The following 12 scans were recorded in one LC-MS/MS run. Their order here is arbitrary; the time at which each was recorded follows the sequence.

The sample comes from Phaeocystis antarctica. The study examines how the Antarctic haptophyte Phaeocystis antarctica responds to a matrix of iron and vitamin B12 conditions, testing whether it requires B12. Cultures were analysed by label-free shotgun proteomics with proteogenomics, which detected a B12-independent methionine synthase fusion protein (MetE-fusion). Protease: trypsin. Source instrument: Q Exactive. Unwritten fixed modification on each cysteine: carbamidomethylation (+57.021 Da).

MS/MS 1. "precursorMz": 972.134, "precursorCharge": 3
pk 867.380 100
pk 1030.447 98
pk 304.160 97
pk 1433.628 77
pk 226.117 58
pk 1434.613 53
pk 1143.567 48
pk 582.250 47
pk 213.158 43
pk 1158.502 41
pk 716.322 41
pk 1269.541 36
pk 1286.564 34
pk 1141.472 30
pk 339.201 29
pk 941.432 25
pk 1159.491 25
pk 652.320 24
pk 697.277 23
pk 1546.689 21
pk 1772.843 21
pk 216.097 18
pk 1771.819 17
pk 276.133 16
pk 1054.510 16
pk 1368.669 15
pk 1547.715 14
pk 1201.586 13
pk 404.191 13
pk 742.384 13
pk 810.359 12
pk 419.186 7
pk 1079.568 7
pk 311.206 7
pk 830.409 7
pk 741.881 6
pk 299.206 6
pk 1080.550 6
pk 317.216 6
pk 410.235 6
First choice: VLSQPDKDM[Oxidation]LPQIFQQYGLDYDER 0.99
Explained peaks:
- 213.158: b2
- 216.097: int SQ
- 226.117: int QP
- 276.133: int FQ
- 304.160: y2
- 339.201: int LPQ
- 404.191: int FQQ
- 410.235: b4-H2O
- 419.186: y3
- 582.250: y4
- 697.277: y5
- 716.322: int PDKDM[Oxidation]L
- 742.384: int PQIFQQ
- 810.359: y6
- 867.380: y7
- 1030.447: y8
- 1079.568: b10-CH4SO
- 1141.472: y9-NH3
- 1143.567: b10
- 1158.502: y9
- 1269.541: y10-NH3
- 1286.564: y10
- 1368.669: b12
- 1433.628: y11
- 1771.819: y14
RT: 94.2 min

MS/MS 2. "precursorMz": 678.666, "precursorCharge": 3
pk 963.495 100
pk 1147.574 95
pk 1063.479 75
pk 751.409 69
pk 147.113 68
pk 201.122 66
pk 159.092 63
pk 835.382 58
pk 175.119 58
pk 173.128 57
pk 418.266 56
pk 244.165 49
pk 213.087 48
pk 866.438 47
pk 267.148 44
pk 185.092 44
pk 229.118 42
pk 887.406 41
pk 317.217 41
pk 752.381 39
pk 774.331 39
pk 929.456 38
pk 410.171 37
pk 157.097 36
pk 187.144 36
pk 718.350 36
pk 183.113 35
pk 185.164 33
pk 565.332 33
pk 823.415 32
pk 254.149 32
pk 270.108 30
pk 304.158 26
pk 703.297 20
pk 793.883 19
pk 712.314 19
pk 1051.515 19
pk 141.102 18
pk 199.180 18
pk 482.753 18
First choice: ISAIHM[Oxidation]M[Oxidation]APSPDWFTGIK 0.99
Explained peaks:
- 147.113: y1
- 157.097: int PS-CO
- 159.092: W immonium
- 173.128: a2
- 183.113: b2-H2O
- 185.092: int PS
- 201.122: b2
- 213.087: int PD
- 244.165: a3
- 254.149: b3-H2O
- 317.217: y3
- 418.266: y4
- 565.332: y5
- 751.409: y6
- 823.415: b8-CH4SO
- 866.438: y7
- 887.406: b8
- 963.495: y8
- 1147.574: y10
RT: 77.4 min

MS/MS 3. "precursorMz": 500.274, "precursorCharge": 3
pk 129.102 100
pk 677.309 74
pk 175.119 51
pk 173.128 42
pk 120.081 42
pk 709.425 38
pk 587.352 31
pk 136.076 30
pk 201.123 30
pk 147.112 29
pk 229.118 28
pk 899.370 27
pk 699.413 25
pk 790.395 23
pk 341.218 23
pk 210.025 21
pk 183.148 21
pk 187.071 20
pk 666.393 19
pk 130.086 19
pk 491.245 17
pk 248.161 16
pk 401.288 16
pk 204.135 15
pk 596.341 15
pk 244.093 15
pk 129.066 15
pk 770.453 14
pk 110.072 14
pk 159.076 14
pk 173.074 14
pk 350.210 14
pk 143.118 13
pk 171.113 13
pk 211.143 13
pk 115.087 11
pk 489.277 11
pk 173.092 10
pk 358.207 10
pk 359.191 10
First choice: AGLKEPLIGEDQTK 0.99
Explained peaks:
- 129.066: b2
- 129.102: y1-H2O
- 130.086: y1-NH3
- 147.112: y1
- 248.161: y2
- 358.207: y3-H2O
- 359.191: y3-NH3
- 491.245: y4
- 596.341: b6
- 677.309: y6
- 709.425: b7
- 790.395: y7
RT: 38.8 min

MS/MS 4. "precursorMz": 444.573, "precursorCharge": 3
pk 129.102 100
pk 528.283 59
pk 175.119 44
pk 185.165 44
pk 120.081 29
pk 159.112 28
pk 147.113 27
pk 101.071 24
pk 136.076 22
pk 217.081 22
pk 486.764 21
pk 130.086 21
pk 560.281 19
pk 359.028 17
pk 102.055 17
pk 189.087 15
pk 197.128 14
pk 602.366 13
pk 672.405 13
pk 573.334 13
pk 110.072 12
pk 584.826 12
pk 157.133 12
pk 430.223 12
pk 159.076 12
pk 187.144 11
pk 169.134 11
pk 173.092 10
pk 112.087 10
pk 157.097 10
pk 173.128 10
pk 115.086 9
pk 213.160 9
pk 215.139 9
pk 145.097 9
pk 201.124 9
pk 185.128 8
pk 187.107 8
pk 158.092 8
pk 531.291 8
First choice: VIM[Oxidation]LAQEEARR 0.99
Explained peaks:
- 101.071: Q immonium
- 102.055: E immonium
- 112.087: R-NH3 immonium
- 158.092: y1-NH3
- 175.119: y1
- 185.165: a2
- 213.160: b2
- 430.223: y7++
- 486.764: y8++
- 528.283: y9-CH4SO++
- 560.281: y9++
RT: 30.0 min

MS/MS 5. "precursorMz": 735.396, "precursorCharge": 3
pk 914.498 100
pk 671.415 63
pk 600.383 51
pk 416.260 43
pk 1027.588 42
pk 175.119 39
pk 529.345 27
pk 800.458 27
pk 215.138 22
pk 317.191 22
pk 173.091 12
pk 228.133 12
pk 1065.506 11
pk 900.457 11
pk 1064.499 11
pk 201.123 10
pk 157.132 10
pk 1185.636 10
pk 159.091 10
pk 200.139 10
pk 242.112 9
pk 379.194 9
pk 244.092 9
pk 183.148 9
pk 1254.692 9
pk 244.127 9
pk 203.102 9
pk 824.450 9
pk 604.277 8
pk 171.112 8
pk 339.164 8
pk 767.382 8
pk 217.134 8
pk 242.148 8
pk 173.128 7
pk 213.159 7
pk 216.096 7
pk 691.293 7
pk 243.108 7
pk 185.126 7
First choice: TTGFSGASLQNLLNEAAIVAAR 0.99
Explained peaks:
- 157.132: int AI-CO
- 171.112: int VA
- 173.128: int SL-CO
- 175.119: y1
- 185.126: int AI
- 200.139: int NL-CO
- 201.123: int SL
- 203.102: b2
- 213.159: int IV
- 216.096: int SGA
- 228.133: int NL
- 242.112: b3-H2O
- 242.148: int LQ
- 243.108: int QN
- 244.092: int NE
- 317.191: y3
- 416.260: y4
- 529.345: y5
- 600.383: y6
- 604.277: b7-H2O
- 671.415: y7
- 691.293: b8-H2O
- 800.458: y8
- 914.498: y9
- 1027.588: y10
- 1064.499: b11
- 1065.506: b11 M+1
RT: 109.2 min

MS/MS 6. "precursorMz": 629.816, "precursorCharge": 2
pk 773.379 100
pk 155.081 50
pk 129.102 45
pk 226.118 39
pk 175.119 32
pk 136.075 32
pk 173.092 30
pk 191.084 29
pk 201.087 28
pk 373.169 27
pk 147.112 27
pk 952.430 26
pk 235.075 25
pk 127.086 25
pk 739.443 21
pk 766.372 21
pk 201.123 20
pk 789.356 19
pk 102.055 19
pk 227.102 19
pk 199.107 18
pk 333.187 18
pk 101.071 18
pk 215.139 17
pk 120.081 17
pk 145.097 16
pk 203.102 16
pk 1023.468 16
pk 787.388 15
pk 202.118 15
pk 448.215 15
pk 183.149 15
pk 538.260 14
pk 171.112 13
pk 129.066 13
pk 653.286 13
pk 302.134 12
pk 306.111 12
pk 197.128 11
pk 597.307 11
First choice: ATAEIPLDDASR 0.99
Explained peaks:
- 102.055: E immonium
- 145.097: a2
- 155.081: b2-H2O
- 173.092: b2
- 175.119: y1
- 226.118: b3-H2O
- 302.134: int TAE
- 333.187: y3
- 373.169: b4
- 448.215: y4
- 773.379: y7
Likely interfering peptide: M[Oxidation]SAGELDESFR, charge 2, m/z 629.27; its peaks: b2 235.075, b3 306.111, y4 538.260, y5 653.286, y6 766.372, y8 952.430, y9 1023.468
RT: 38.4 min

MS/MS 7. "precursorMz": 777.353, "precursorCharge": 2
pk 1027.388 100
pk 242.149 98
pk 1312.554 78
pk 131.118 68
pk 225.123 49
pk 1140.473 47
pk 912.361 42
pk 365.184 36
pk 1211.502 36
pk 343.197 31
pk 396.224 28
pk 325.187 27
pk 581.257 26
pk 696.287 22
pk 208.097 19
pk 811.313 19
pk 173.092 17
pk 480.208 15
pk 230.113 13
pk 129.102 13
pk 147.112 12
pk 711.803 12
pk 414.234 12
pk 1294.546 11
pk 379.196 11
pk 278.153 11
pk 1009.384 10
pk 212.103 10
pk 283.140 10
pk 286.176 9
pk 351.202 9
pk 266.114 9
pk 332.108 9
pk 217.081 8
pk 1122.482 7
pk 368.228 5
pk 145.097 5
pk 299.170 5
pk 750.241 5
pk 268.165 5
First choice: LQTAIDTDDTDSMK 0.99
Explained peaks:
- 129.102: y1-H2O
- 145.097: int TA-CO
- 147.112: y1
- 173.092: int TA
- 212.103: int QT-H2O
- 217.081: int DT
- 225.123: b2-NH3
- 230.113: int QT
- 242.149: b2
- 268.165: int TAI-H2O
- 278.153: y2
- 286.176: int TAI
- 325.187: b3-H2O
- 332.108: int DTD
- 343.197: b3
- 365.184: y3
- 396.224: b4-H2O
- 414.234: b4
- 480.208: y4
- 581.257: y5
- 696.287: y6
- 711.803: y13-H2O++
- 811.313: y7
- 912.361: y8
- 1009.384: y9-H2O
- 1027.388: y9
- 1140.473: y10
- 1211.502: y11
- 1294.546: y12-H2O
- 1312.554: y12
RT: 35.4 min

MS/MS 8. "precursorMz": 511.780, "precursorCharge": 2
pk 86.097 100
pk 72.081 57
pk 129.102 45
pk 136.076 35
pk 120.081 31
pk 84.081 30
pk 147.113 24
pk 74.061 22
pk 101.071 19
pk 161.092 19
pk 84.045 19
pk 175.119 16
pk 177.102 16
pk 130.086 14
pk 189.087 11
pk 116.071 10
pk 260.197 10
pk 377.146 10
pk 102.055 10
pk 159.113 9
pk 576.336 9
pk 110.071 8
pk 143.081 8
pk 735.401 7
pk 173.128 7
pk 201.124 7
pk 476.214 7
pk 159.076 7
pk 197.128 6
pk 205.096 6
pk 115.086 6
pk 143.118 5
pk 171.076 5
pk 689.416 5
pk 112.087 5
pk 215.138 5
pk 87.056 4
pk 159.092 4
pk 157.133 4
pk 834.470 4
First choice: TSVNDFVIK 0.99
Explained peaks:
- 72.081: V immonium
- 74.061: a1
- 84.081: K-NH3 immonium
- 86.097: L/I immonium
- 87.056: N immonium
- 120.081: F immonium
- 129.102: y1-H2O
- 130.086: y1-NH3
- 147.113: y1
- 161.092: a2
- 171.076: b2-H2O
- 189.087: b2
- 260.197: y2
- 377.146: int NDF
- 476.214: int VNDF
- 735.401: y6
- 834.470: y7
RT: 50.2 min

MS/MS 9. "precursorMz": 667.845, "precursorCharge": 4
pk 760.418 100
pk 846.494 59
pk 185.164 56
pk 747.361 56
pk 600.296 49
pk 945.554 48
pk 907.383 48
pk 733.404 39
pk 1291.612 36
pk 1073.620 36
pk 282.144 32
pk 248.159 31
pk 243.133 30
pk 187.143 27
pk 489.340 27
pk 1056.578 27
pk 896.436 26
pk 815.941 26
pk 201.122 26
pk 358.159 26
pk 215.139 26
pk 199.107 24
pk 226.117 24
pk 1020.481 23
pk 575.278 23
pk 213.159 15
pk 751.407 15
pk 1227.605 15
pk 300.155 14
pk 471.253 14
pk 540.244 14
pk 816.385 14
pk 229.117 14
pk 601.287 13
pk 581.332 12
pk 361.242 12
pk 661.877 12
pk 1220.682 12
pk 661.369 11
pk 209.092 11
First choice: NKIDEFCLEPTTFQVLEDKLTK 0.99
Explained peaks:
- 185.164: int VL-CO
- 187.143: int LT-CO
- 199.107: int PT
- 201.122: int ID-CO
- 213.159: int VL
- 215.139: int LT
- 226.117: b2-NH3
- 229.117: int ID
- 243.133: int LE
- 248.159: y2
- 282.144: int PTT-H2O
- 300.155: int PTT
- 358.159: int IDE
- 361.242: y3
- 471.253: b4
- 489.340: y4
- 575.278: int PTTFQ
- 600.296: b5
- 661.369: y11++
- 661.877: y11++ M+1
- 733.404: y6
- 747.361: b6
- 751.407: y13-H2O++
- 760.418: y13++
- 815.941: y14-H2O++
- 846.494: y7
- 907.383: b7
- 945.554: y8
- 1020.481: b8
- 1056.578: y9-NH3
- 1073.620: y9
- 1220.682: y10
RT: 112.2 min

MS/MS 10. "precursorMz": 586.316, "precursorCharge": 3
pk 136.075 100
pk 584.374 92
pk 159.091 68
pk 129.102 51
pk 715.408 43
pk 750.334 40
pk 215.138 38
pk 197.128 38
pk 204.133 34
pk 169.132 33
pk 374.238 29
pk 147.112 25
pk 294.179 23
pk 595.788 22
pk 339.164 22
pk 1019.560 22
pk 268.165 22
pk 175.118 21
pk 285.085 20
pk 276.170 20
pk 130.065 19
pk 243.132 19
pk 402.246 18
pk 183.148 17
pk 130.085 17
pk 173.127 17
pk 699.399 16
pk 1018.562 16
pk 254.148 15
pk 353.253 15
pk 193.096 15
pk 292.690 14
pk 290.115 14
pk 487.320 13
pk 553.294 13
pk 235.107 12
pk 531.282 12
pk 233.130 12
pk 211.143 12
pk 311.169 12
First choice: ELNPVVGYWDPLGIGK 0.99
Explained peaks:
- 129.102: y1-H2O
- 130.085: y1-NH3
- 136.075: Y immonium
- 147.112: y1
- 159.091: W immonium
- 169.132: int PV-CO
- 183.148: int PL-CO
- 197.128: int PV
- 204.133: y2
- 211.143: int PL
- 215.138: a2
- 243.132: b2
- 268.165: int PLG
- 292.690: y6++
- 311.169: int NPV
- 339.164: b3-H2O
- 374.238: y4
- 487.320: y5
- 553.294: b5
- 584.374: y6
- 699.399: y7
RT: 103.8 min

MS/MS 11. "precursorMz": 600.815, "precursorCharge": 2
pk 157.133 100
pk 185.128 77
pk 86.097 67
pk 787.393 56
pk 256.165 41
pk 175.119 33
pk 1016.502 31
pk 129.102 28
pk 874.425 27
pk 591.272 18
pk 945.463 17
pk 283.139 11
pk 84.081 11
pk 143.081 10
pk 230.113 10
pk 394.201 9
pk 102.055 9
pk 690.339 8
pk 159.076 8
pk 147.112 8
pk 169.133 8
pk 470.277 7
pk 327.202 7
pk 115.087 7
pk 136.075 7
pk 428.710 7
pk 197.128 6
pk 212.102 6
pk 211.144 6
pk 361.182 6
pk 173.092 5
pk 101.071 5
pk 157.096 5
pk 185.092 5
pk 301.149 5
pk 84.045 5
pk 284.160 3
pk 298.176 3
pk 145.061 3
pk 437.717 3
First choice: AIAASPVTEADR 0.99
Explained peaks:
- 84.045: E-H2O immonium
- 86.097: L/I immonium
- 102.055: E immonium
- 115.087: int AA-CO
- 143.081: int AA
- 157.096: int SP-CO
- 157.133: a2
- 159.076: int AS
- 169.133: int PV-CO
- 175.119: y1
- 185.092: int SP
- 185.128: b2
- 197.128: int PV
- 212.102: int AAS-H2O
- 230.113: int AAS
- 256.165: b3
- 284.160: int SPV
- 298.176: int PVT
- 327.202: b4
- 361.182: y3
- 394.201: y7++
- 428.710: y8-H2O++
- 437.717: y8++
- 591.272: y5
- 690.339: y6
- 787.393: y7
- 874.425: y8
- 945.463: y9
- 1016.502: y10
RT: 28.5 min

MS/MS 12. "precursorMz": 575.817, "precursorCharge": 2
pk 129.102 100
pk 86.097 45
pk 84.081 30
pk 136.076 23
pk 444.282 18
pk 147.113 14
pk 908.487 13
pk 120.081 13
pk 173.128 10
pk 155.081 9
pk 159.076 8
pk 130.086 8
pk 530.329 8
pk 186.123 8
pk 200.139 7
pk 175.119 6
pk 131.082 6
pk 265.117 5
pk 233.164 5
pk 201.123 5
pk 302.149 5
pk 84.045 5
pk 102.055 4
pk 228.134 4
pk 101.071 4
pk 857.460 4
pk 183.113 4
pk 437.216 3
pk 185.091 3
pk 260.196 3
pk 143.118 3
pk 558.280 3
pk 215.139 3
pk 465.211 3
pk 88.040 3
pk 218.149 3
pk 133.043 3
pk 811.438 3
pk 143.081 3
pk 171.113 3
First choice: GGKPGFYPSLK 0.99
Explained peaks:
- 84.081: K-NH3 immonium
- 86.097: L/I immonium
- 120.081: F immonium
- 129.102: y1-H2O
- 130.086: y1-NH3
- 136.076: Y immonium
- 147.113: y1
- 260.196: y2
- 302.149: int PGF
- 437.216: b9-H2O++
- 444.282: y4
- 465.211: int PGFY
- 811.438: y7
- 908.487: y8
RT: 40.0 min